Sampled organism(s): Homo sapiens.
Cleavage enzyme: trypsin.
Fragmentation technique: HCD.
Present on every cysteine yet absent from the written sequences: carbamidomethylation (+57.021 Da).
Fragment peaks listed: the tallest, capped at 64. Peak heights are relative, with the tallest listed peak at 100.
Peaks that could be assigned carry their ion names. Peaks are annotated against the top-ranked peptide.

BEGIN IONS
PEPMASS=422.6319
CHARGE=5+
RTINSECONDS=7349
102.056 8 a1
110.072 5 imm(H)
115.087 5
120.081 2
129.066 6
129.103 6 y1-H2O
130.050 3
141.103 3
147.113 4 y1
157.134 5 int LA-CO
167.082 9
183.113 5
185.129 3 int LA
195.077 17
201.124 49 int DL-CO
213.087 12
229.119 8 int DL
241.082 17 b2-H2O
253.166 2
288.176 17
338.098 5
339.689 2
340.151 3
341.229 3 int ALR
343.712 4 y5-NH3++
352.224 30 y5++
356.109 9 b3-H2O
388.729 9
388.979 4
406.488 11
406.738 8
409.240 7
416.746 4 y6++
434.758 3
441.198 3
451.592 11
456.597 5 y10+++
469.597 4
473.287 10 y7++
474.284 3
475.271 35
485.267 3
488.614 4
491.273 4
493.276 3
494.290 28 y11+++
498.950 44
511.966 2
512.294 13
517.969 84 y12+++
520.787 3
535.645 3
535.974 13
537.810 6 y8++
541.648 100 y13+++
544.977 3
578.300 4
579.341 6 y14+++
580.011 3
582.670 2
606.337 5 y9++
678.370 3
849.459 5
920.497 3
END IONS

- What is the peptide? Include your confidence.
  1. EEDLAALRHEIELRMRK: very strong, 99%

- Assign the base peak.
  m/z 541.648 is assigned as y13+++, that is, the last 13 residues (AALRHEIELRMRK), charge 3+.

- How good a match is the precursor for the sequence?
  That is an error of +3.3 ppm, since the calculated m/z is 422.6305.